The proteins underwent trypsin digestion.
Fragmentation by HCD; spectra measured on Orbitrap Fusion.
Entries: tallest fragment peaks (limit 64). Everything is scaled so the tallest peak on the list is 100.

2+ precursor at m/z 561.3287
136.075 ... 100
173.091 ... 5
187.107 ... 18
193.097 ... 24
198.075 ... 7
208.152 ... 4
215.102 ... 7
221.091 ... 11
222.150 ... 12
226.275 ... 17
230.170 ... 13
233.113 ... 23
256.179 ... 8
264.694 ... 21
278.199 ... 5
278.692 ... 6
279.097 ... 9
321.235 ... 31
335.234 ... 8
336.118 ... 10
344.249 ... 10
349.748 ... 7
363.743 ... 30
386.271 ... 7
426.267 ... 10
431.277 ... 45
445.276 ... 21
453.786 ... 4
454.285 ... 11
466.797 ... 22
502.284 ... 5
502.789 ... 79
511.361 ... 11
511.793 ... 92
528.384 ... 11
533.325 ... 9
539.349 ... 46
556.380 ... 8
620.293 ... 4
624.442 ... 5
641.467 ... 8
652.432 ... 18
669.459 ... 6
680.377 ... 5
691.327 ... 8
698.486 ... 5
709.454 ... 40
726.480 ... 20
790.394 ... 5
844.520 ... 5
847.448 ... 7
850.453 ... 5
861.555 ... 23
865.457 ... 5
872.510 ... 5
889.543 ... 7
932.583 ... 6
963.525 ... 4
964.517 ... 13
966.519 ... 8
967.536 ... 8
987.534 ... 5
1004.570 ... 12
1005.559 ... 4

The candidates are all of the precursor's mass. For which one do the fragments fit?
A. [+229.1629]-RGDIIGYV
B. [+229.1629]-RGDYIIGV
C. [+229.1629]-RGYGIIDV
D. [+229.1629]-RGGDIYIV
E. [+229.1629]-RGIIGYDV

The answer is E.

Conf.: 99%
Peak annotations:
136.075 Imm-Y
193.097 int(GY-CO)
215.102 y2-H2O
221.091 int(GY)
230.170 whole tag
233.113 y2
279.097 int(YD)
335.234 b4^2
336.118 int(GYD)
363.743 b5^2
386.271 b1
426.267 b2-NH3
445.276 b6^2
502.789 b7^2
528.384 a3
539.349 b3-NH3
556.380 b3
641.467 a4
652.432 b4-NH3
669.459 b4
698.486 a5
709.454 b5-NH3
726.480 b5
872.510 b6-NH3
889.543 b6
987.534 b7-NH3
1004.570 b7